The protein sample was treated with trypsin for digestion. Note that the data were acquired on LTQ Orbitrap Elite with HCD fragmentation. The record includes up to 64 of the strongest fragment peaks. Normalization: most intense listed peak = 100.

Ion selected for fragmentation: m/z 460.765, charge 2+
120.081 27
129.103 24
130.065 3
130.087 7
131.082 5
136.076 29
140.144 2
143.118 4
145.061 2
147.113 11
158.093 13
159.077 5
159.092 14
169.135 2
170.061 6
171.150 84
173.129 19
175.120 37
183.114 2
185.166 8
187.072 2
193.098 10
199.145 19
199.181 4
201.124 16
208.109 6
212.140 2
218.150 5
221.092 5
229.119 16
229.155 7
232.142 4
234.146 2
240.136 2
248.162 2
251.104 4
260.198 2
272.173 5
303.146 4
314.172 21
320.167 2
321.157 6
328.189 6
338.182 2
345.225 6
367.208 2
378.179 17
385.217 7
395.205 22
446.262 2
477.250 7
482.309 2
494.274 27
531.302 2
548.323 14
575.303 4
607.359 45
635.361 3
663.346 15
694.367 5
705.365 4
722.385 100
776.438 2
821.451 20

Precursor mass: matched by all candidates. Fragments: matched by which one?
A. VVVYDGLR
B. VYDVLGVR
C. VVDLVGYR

Answer: C, VVDLVGYR. How many b and y ions does each candidate match? 5 for A, 2 for B and 9 for C.

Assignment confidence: confident
Labelled peaks: 175.120 [y1]; 338.182 [y2]; 395.205 [y3]; 494.274 [y4]; 607.359 [y5]; 722.385 [y6]; 821.451 [y7]; 199.145 [b2]; 314.172 [b3]; 158.093 [y1-NH3]; 321.157 [y2-NH3]; 378.179 [y3-NH3]; 477.250 [y4-NH3]; 705.365 [y6-NH3]; 171.150 [a2]; 193.098 [GY-CO internal]; 201.124 [DL-CO internal]; 221.092 [GY internal]; 229.119 [DL internal]; 328.189 [VDL internal]; 136.076 [Y immonium]